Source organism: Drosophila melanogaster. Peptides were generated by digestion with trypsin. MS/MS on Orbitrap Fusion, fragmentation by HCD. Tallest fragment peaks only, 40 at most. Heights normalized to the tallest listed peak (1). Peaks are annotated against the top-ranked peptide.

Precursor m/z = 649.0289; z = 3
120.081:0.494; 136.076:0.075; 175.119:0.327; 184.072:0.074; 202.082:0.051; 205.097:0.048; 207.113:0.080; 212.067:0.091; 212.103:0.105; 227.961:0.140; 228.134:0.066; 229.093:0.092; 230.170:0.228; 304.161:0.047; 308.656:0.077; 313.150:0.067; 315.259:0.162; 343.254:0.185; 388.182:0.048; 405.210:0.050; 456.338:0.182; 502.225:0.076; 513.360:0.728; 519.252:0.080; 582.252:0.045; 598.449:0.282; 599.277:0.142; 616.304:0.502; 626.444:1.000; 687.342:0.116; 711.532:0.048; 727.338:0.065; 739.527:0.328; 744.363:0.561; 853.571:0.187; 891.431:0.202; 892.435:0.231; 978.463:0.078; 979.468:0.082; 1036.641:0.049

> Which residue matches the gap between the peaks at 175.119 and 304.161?
The gap amounts to 129.042; the matching residue is glutamate (E) at residue mass 129.043.

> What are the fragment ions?
| m/z | ion |
|---|---|
| 120.08 | imm(F) |
| 175.12 | y(1) |
| 184.07 | internal NS-H2O |
| 202.08 | internal NS |
| 205.10 | internal FG |
| 212.10 | internal PN |
| 228.13 | internal LN |
| 229.09 | internal NN |
| 230.17 | tag ion |
| 304.16 | y(2) |
| 308.66 | y(5)(2+) |
| 313.15 | internal PNT |
| 315.26 | a(1) |
| 343.25 | b(1) |
| 388.18 | y(3)-NH3 |
| 405.21 | y(3) |
| 456.34 | b(2) |
| 502.23 | y(4)-NH3 |
| 513.36 | b(3) |
| 519.25 | y(4) |
| 598.45 | a(4) |
| 599.28 | y(5)-NH3 |
| 616.30 | y(5) |
| 626.44 | b(4) |
| 687.34 | y(6) |
| 711.53 | a(5) |
| 727.34 | y(7)-NH3 |
| 739.53 | b(5) |
| 744.36 | y(7) |
| 853.57 | b(6) |
| 891.43 | y(8) |
| 978.46 | y(9) |
| 979.47 | y(9) isotope |
| 1036.64 | b(8)-H2O |

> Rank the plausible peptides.
(+229.16)-ILGLLNNSFGAPNTER (prob. 99%)

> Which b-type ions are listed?
b1, b2, b3, b4, b5 and b6.

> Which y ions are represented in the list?
y1, y2, y3, y4, y5, y6, y7, y8 and y9.

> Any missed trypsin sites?
No.